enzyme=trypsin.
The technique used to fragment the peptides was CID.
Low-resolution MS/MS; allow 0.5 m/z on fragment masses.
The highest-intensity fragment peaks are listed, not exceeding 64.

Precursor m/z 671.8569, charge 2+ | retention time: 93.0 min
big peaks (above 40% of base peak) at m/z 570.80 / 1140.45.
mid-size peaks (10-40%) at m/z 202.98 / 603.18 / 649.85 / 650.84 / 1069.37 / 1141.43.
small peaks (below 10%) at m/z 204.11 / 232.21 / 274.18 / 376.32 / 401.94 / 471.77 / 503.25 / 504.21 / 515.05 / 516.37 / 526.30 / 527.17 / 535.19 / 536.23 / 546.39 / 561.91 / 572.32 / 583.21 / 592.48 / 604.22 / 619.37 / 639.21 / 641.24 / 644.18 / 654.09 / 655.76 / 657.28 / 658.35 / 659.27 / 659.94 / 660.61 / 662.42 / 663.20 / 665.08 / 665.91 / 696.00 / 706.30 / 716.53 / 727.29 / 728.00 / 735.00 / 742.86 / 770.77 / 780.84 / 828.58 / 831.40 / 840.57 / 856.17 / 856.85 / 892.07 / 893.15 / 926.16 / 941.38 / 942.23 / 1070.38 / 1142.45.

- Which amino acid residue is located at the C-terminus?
  It is serine (S).

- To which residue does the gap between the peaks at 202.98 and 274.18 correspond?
  Between the peaks lies a gap of 71.20, matching alanine (A), for which the residue mass is 71.04.

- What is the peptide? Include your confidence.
  (+229.16)-GDIPDLTQAPS (confidence 99%)

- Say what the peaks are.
  y2 202.98
y3 274.18
b3 515.05
b5 727.29
b6 840.57
b8 1069.37
b9 1140.45
precursor-H2O^2 662.42
b8 13C 1070.38
b9 13C 1141.43

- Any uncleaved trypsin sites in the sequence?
  No site was missed.